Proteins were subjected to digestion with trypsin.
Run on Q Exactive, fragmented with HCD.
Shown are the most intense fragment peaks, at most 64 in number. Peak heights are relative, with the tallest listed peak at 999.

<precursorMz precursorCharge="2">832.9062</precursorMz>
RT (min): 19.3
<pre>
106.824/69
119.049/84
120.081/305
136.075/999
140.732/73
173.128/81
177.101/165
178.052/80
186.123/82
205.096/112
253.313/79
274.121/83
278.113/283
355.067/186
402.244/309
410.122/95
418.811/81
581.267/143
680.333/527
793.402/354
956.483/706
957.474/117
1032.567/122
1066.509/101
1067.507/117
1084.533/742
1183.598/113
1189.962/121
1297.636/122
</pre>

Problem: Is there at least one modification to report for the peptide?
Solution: Modifications to report: none.

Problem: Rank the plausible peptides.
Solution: GFYNVQYIYDNLR (prob. 0.99)

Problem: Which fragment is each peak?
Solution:
immonium F: 120.081
immonium Y: 136.075
a_2: 177.101
b_2: 205.096
internal-YN: 278.113
y_3: 402.244
b_5: 581.267
y_5: 680.333
y_7: 956.483
y_8-NH3: 1067.507
y_8: 1084.533
y_9: 1183.598
y_10: 1297.636

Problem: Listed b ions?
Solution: b2 and b5.

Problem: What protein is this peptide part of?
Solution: Probable polyketide synthase 16 (pks16, Q869W9, Dictyostelium discoideum), residues 785 to 797; it is shared, with other genes numbering 1.

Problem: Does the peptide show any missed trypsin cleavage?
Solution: None were missed.

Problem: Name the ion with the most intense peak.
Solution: m/z 136.075 corresponds to immonium Y, i.e. the immonium ion of tyrosine.